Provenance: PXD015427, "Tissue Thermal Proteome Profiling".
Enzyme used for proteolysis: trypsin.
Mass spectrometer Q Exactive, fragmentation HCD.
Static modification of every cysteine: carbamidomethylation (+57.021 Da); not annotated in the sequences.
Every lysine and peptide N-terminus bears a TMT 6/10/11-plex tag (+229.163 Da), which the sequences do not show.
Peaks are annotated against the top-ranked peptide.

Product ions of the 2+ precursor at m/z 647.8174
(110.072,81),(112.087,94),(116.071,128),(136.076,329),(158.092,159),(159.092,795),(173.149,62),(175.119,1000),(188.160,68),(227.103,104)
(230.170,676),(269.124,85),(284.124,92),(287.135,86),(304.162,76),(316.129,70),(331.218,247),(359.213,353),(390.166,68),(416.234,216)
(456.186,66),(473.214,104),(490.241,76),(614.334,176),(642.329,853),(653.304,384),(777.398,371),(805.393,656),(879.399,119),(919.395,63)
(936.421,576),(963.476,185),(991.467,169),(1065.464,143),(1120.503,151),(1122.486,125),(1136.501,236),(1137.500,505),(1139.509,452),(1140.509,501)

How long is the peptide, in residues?
Residue count: 8.

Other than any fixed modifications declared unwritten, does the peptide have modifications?
No modification to report.

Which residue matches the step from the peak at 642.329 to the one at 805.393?
For a gap of 163.064, the match is tyrosine (Y), with residue mass 163.063.

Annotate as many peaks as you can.
mz,ion
175.119,y1 +R
304.162,y2 +E
490.241,y3 +W
653.304,y4 +Y
879.399,y6 +PE
936.421,y7 +G
359.213,b1 +E
416.234,b2 +G
642.329,b4 +PE
805.393,b5 +Y
991.467,b6 +W
158.092,y1-17
287.135,y2-17
473.214,y3-17
919.395,y7-17
331.218,a1
614.334,a4
777.398,a5
963.476,a6
227.103,internal PE
284.124,internal GPE
316.129,internal WE
390.166,internal PEY
112.087,imm. R-17
136.076,imm. Y
159.092,imm. W
230.170,whole tag

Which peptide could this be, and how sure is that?
EGPEYWER
Confidence: very strong